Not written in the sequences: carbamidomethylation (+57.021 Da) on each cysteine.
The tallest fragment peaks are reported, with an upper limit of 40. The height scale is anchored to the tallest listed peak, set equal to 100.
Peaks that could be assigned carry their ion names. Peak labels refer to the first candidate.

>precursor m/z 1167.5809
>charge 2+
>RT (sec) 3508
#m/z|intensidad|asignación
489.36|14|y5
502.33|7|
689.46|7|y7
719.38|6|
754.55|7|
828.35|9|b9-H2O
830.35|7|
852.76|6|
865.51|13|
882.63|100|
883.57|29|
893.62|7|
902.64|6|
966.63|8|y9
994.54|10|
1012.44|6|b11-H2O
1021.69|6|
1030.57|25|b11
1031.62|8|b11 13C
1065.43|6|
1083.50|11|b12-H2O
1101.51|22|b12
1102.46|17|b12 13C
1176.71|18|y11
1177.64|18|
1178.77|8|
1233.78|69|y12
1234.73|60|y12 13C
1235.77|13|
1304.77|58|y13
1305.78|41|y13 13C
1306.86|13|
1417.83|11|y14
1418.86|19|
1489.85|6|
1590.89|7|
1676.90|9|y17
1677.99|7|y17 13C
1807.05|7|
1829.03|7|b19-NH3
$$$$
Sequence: AEAEGAESTAIAGPINYTVTVGGR
Confidence: probable, 90%
Other contenders: none close
Elemental formula: C99H160N28O37
Calculated monoisotopic mass: 2333.1499 Da
Share of listed intensity explained: 58%
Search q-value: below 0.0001
Protein: Oxaloacetate decarboxylase (H641_04583, U1FCV3)
Protein positions: 465-488
Measured neutral mass: 2333.147 Da

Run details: The origin of the sample is Cutibacterium granulosum DSM 20700. Digest: trypsin. MS instrument: Orbitrap Fusion Lumos | fragmentation: CID. Expect fragment mass errors of up to 0.5 m/z.